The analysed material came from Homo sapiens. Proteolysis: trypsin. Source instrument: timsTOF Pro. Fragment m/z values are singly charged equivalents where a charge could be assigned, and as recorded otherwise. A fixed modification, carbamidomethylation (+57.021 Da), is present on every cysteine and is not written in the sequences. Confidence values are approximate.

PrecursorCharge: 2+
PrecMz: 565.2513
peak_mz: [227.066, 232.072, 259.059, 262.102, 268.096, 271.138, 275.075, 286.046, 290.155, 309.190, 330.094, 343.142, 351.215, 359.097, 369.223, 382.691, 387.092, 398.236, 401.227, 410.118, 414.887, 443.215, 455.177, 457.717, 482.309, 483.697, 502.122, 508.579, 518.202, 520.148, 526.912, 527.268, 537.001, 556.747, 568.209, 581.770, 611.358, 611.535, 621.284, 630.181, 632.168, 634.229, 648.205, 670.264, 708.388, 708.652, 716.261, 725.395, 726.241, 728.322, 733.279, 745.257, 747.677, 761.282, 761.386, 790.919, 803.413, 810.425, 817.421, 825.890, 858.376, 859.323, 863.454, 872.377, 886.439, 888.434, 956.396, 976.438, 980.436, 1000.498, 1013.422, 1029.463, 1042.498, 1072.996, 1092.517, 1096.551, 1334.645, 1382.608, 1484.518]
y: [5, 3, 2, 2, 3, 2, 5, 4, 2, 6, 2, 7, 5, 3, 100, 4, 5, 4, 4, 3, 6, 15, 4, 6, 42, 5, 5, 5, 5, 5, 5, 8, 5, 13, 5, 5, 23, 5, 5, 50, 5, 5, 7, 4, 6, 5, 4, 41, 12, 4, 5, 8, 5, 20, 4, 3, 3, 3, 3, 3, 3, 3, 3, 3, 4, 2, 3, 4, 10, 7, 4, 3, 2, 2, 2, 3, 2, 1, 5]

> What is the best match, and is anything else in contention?
EDCNELPPR, 0.99

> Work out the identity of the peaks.
y3 = 369.223, y4 = 482.309, y5 = 611.358, y6 = 725.395, y7^2+ = 443.215, b5 = 648.205, b6 = 761.282, y3-H2O = 351.215, b2-H2O = 227.066, b3-H2O = 387.092, b4-NH3 = 502.122, b5-H2O = 630.181, a6 = 733.279, p-NH3^2+ = 556.747

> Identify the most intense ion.
Assignment for m/z 369.223: y3, i.e. the last 3 residues (PPR), charge 1+.

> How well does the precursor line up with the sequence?
m/z calculated: 565.2508. Resulting error: +1.0 ppm.

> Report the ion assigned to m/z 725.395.
The annotation at m/z 725.395 is y6, which stands for the last 6 residues (NELPPR), charge 1+.

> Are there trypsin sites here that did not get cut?
Missed cleavages: none.